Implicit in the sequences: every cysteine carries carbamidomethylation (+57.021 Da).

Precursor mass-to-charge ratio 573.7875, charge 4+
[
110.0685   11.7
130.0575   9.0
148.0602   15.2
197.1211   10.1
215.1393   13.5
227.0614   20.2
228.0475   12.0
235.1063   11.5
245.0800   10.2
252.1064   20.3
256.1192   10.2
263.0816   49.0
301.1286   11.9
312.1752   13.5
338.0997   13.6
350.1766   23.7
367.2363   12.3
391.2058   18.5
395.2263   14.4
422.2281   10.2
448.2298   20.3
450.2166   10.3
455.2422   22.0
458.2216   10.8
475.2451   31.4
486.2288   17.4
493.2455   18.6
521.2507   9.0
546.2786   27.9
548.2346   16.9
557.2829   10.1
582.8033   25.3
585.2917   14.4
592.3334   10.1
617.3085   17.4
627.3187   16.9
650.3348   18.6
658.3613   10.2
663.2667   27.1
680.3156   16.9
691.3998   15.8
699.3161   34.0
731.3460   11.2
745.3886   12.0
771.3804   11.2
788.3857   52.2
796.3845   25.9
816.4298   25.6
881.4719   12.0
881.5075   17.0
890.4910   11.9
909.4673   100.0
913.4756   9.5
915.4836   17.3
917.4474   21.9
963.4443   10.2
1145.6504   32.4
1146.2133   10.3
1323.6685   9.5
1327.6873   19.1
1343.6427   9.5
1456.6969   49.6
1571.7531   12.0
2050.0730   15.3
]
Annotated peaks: 312.1752 = y2 +HR; 475.2451 = y3 +Y; 546.2786 = y4 +A; 617.3085 = y5 +A; 731.3460 = y6 +N; 788.3857 = y7 +G; 680.3156 = y12^2; 458.2216 = y3-NH3; 450.2166 = y8-H2O^2; 395.2263 = b4-H2O; 745.3886 = b7-H2O; 816.4298 = b8-H2O; 215.1393 = a2; 110.0685 = imm H
ID: ELGLVNHAVAQNEEGNAAYHR
Certainty: fairly confident
Modifications: none
Cleavages seen: 7 of 20
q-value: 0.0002
Protein match: Enoyl-CoA hydratase domain-containing protein 2, mitochondrial (Echdc2, Q3TLP5)
Location: 207-227
Protein's organism: Mus musculus
Observed mass: 2291.121 Da

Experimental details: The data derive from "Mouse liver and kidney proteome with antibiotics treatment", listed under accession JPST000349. The sample derives from Mus musculus. The peptides come from proteins digested with trypsin. The instrument was TripleTOF 5600.